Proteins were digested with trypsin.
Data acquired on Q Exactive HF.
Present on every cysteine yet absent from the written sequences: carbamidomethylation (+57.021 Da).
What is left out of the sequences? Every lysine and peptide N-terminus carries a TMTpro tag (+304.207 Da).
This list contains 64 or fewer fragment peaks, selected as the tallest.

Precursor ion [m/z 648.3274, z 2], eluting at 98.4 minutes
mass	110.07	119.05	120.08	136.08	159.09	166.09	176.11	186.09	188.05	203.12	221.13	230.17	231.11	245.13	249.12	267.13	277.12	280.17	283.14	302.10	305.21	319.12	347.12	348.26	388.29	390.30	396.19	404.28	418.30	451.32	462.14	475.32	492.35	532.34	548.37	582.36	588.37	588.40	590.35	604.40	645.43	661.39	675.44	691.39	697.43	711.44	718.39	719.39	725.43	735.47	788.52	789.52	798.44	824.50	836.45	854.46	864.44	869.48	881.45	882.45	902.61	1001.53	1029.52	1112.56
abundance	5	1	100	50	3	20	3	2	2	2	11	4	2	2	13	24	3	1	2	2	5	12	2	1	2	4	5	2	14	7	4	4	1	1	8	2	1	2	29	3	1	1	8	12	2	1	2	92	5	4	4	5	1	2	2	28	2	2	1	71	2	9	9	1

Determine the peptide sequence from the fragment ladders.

Taking the precursor at m/z 648.3274 with its charge of 2+, we get a neutral mass of 1294.640 Da.

b ions read from the N-terminal end; the starting point is a proton (1.007):
b1 418.30: +417.29 = L/I with the terminal +304.21
b2 475.32: +57.02 = G
b3 590.35: +115.03 = D
b4 719.39: +129.04 = E
b5 882.45: +163.06 = Y
b6 1029.52: +147.07 = F
MH+ less water exceeds the last b ion by 248.12, corresponding to a gap consistent with F + T

That gives LGDEYF{248.12}; these steps do not settle the rest. L stands for leucine or isoleucine, which have the same mass.

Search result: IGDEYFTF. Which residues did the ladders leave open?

248.12 Da is TF, whose residues add up to 248.116.
Its calculated mass is 1294.641 Da, and the precursor gives 1294.640.

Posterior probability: 99%
Labelled peaks:
ion	m/z
immonium F	120.08
b4	719.39
b5	882.45
immonium Y	136.08
b3	590.35
a5	854.46
y2	267.13
y1	166.09
b1	418.30
y2-H2O	249.12
a4	691.39
b6	1029.52
a6	1001.53
intact tag	305.21
y3-H2O	396.19
b2	475.32
a1	390.30
b5-H2O	864.44
internal GDE	302.10
b7-H2O	1112.56